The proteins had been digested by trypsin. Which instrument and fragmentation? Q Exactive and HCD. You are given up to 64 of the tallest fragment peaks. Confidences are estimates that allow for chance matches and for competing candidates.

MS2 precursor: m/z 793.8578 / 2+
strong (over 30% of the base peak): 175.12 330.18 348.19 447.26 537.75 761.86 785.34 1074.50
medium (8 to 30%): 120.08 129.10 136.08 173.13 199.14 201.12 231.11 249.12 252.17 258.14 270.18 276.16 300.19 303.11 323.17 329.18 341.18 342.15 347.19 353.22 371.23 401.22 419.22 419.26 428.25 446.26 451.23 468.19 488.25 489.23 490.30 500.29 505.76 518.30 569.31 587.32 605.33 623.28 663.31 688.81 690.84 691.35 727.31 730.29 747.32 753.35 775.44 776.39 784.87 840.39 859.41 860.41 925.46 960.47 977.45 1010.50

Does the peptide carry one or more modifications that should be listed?
Yes, it bears cyclisation to pyroglutamate on the N-terminus and oxidation on M9.

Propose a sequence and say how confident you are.
* [-17.0265]-QVMGNPHLM[+15.9949]EFER (0.99)

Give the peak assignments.
120.08 (immonium F); 175.12 (y1); 303.11 (int MGN); 342.15 (b3); 451.23 (y3); 489.23 (y7^2); 505.76 (y8-CH4SO^2); 537.75 (y8^2); 623.28 (y10^2); 663.31 (y5-CH4SO); 688.81 (y11^2); 727.31 (y5); 730.29 (b7-NH3); 747.32 (b7); 761.86 (p-CH4SO^2); 776.39 (y6-CH4SO); 785.34 (p-NH3^2); 840.39 (y6); 860.41 (b8); 977.45 (y7); 1010.50 (y8-CH4SO); 1074.50 (y8)

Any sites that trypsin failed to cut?
Missed cleavages: none.

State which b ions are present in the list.
b3, b7 and b8.